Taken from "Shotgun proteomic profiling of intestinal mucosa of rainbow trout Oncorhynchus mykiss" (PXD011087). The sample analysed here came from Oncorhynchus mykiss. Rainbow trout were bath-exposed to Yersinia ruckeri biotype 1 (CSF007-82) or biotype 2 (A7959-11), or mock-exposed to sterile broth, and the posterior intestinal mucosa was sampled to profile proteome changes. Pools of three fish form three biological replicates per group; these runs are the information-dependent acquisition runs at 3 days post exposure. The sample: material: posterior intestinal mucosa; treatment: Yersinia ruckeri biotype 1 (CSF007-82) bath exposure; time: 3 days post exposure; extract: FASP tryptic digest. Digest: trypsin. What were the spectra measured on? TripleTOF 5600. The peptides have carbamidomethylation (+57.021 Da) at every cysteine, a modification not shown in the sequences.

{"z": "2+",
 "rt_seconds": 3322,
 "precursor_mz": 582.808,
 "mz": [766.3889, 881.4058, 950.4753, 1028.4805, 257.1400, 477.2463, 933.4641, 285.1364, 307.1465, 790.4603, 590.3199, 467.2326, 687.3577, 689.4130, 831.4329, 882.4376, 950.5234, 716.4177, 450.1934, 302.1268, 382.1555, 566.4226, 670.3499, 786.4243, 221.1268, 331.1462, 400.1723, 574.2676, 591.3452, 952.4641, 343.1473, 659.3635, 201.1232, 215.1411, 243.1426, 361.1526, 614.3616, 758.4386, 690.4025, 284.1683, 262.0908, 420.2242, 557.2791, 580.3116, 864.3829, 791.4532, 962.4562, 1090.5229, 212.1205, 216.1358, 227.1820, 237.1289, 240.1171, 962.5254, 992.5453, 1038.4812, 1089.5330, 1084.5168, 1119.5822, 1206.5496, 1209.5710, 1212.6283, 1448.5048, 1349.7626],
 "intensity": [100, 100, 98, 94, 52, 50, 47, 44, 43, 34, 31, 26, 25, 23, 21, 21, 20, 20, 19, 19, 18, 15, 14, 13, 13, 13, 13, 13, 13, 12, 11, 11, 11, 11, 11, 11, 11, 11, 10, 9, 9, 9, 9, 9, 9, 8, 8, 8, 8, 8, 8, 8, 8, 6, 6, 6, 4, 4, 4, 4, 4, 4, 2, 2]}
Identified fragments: {"y2": 307.1465, "y3": 420.2242, "y4": 477.2463, "y6": 689.4130, "y7": 790.4603, "y8": 950.4753, "b2": 215.1411, "y8-NH3": 933.4641, "y8-NH3++": 467.2326, "b5-H2O": 557.2791, "b6-H2O": 670.3499, "int(GLC)": 331.1462}
Best candidate: TICTVLGLCK (secure)
Calculated mass: 1163.6043 Da | Share of listed intensity explained: 29% | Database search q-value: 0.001